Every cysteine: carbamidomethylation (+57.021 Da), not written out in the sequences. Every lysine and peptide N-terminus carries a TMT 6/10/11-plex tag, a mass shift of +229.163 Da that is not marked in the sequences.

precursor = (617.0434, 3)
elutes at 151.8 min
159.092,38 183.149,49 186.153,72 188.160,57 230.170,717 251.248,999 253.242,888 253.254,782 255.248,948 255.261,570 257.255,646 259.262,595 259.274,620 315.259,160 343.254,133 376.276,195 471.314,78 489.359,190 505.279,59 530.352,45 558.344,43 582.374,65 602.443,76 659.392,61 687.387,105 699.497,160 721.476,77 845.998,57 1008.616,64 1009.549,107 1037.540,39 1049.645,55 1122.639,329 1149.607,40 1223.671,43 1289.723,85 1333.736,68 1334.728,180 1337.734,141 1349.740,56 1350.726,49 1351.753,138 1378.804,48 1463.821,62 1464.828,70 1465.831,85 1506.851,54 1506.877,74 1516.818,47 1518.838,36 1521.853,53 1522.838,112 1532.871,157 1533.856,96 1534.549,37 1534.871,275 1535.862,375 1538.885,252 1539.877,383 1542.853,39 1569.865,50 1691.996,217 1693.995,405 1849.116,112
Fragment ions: none
First choice: none found
Neutral mass: 1848.108 Da

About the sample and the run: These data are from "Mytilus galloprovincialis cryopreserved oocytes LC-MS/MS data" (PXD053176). Species of origin: Mytilus galloprovincialis. Cleaved with trypsin. The instrument in this experiment was LTQ Orbitrap Elite.